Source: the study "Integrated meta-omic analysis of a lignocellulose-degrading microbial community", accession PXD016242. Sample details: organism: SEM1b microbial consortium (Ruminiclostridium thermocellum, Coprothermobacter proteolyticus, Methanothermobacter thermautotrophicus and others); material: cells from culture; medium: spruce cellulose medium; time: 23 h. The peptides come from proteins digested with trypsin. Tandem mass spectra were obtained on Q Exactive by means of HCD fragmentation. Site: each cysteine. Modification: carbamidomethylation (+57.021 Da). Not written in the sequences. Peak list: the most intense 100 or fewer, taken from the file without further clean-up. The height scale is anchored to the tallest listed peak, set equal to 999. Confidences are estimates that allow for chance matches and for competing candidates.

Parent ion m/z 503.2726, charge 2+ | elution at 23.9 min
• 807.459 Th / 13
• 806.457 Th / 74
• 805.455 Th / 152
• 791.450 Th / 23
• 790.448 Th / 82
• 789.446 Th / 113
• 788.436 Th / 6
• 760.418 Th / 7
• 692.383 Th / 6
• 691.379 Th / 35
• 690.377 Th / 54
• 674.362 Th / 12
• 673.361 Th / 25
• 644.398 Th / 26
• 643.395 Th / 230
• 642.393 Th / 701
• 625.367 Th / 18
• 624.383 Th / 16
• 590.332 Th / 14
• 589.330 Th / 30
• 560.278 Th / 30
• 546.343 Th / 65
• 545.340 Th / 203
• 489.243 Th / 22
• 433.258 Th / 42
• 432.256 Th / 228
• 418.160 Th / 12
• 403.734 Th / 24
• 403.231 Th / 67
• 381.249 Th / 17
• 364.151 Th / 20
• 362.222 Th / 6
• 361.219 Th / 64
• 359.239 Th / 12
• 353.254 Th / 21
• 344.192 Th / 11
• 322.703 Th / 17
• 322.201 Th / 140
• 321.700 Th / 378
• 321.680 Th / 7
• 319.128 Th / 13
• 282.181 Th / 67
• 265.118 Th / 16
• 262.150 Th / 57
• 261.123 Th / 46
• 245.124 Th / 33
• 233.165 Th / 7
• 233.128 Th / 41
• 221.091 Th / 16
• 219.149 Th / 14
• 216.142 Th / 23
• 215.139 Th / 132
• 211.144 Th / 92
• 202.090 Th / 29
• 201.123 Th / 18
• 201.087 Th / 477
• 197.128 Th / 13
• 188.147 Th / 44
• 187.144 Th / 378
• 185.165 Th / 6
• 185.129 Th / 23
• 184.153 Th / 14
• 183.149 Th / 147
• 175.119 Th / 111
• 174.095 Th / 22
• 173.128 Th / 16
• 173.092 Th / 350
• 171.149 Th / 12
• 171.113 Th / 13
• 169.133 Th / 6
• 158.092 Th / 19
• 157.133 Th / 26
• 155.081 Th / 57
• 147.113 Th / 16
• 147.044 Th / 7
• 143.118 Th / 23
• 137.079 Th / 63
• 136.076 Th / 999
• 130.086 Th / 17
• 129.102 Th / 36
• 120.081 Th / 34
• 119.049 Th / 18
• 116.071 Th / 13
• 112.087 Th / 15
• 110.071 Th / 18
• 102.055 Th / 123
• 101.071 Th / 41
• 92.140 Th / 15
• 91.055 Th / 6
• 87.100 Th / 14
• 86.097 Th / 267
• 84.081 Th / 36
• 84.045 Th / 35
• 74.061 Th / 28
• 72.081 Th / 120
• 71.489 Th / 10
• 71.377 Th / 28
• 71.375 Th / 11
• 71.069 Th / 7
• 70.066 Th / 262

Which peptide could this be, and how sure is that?
AEYPLAVSR (high, 99%)

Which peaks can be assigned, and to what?
70.066 -> immonium P | 71.069 -> immonium P M+1 | 72.081 -> immonium V | 84.045 -> immonium E-H2O | 86.097 -> immonium L/I | 87.100 -> immonium L/I M+1 | 102.055 -> immonium E | 112.087 -> immonium R-NH3 | 136.076 -> immonium Y | 137.079 -> immonium Y M+1 | 143.118 -> int(AV-CO) | 157.133 -> int(LA-CO) | 158.092 -> y1-NH3 | 171.113 -> int(AV) | 173.092 -> a2 | 174.095 -> a2 M+1 | 175.119 -> y1 | 183.149 -> int(PL-CO) | 184.153 -> int(PL-CO) M+1 | 185.129 -> int(LA) | 201.087 -> b2 | 202.090 -> b2 M+1 | 211.144 -> int(PL) | 233.128 -> int(YP-CO) | 245.124 -> y2-NH3 | 261.123 -> int(YP) | 262.150 -> y2 | 282.181 -> int(PLA) | 321.700 -> y6^2 | 322.201 -> y6^2 M+1 | 322.703 -> y6^2 M+2 | 344.192 -> y3-NH3 | 361.219 -> y3 | 362.222 -> y3 M+1 | 364.151 -> b3 | 381.249 -> int(PLAV) | 403.231 -> y7^2 | 403.734 -> y7^2 M+1 | 432.256 -> y4 | 433.258 -> y4 M+1 | 545.340 -> y5 | 546.343 -> y5 M+1 | 624.383 -> y6-H2O | 625.367 -> y6-NH3 | 642.393 -> y6 | 643.395 -> y6 M+1 | 644.398 -> y6 M+2 | 788.436 -> y7-NH3 | 805.455 -> y7 | 806.457 -> y7 M+1 | 807.459 -> y7 M+2
Probably mixed in: TIVTTELAR, 2+, precursor 502.29. Ions: 215.139 -> b2 | 359.239 -> y3 | 589.330 -> y5 | 690.377 -> y6 | 789.446 -> y7